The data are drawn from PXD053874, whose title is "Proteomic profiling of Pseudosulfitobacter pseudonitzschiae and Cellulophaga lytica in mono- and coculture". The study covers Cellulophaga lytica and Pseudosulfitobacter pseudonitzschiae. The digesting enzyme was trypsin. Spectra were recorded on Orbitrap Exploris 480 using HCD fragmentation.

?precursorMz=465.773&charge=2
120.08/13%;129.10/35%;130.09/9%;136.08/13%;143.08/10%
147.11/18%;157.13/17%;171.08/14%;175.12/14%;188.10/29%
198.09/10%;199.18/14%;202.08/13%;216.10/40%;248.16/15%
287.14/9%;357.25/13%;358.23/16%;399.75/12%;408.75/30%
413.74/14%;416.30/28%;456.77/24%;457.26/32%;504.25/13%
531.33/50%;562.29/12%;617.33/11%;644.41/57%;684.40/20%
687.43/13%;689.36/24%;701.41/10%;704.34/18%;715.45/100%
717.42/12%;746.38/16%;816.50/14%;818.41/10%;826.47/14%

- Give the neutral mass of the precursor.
  Applying (m/z − 1.00728) × 2 yields 929.531 Da.

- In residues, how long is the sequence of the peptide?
  The peptide has 8 residues.

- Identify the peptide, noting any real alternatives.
  #1 NTAIDKLR | 99%

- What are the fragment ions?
  715.45 → y6
644.41 → y5
531.33 → y4
216.10 → b2
457.26 → parent-NH3++
408.75 → y7++
188.10 → a2
416.30 → y3
456.77 → parent-H2O++
358.23 → y6++
175.12 → y1
816.50 → y7
399.75 → y7-H2O++
198.09 → b2-H2O
287.14 → b3

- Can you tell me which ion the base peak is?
  What appears at m/z 715.45 is y6, namely the last 6 residues (AIDKLR), charge 1+.